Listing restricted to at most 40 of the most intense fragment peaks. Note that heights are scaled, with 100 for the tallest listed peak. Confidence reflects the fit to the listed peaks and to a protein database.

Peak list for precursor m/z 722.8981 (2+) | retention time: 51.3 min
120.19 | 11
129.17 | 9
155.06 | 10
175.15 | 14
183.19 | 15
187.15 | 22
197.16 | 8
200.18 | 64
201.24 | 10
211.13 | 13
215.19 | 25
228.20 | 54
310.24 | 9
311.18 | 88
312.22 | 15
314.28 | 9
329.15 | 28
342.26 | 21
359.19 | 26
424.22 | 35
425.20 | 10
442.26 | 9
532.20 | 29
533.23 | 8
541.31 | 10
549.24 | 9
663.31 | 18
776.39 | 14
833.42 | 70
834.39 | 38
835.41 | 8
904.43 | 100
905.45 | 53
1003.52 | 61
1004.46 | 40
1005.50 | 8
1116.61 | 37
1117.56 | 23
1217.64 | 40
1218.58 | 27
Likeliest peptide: NLTLVAGINW[Trp->Kynurenin]PSR
Chance of being right: 90%
Modifications: oxidation to kynurenine on W10 | Theoretical neutral mass: 1443.7834 Da | Bonds covered: 10 of 12 | Protein's organism: Escherichia coli | Precursor neutral mass: 1443.782 Da | Order not fixed by the main ion series: N1-L2, P11-S12
Explained peaks:
120.19 | 11 "?"
129.17 | 9 "?"
155.06 | 10 "?"
175.15 | 14 "y1"
183.19 | 15 "?"
187.15 | 22 "?"
197.16 | 8 "?"
200.18 | 64 "a2"
201.24 | 10 "?"
211.13 | 13 "b2-NH3"
215.19 | 25 "?"
228.20 | 54 "b2"
310.24 | 9 "?"
311.18 | 88 "b3-H2O"
312.22 | 15 "?"
314.28 | 9 "?"
329.15 | 28 "b3"
342.26 | 21 "y3-NH3"
359.19 | 26 "y3"
424.22 | 35 "b4-H2O"
425.20 | 10 "?"
442.26 | 9 "b4"
532.20 | 29 "y4-NH3"
533.23 | 8 "y4-NH3+i"
541.31 | 10 "b5"
549.24 | 9 "y4"
663.31 | 18 "y5"
776.39 | 14 "y6"
833.42 | 70 "y7"
834.39 | 38 "y7+i"
835.41 | 8 "?"
904.43 | 100 "y8"
905.45 | 53 "y8+i"
1003.52 | 61 "y9"
1004.46 | 40 "y9+i"
1005.50 | 8 "?"
1116.61 | 37 "y10"
1117.56 | 23 "y10+i"
1217.64 | 40 "y11"
1218.58 | 27 "y11+i"

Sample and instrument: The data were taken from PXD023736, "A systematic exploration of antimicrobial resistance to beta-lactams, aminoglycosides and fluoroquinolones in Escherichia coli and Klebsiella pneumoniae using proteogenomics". Taxon: Escherichia coli. Experimental condition: material: cell pellet; medium: Mueller-Hinton II broth; time: overnight culture. Digestion was done with trypsin. The mass spectrometer used was Orbitrap Fusion Lumos, with HCD as the fragmentation method. Fragment m/z values are accurate only to about 0.5.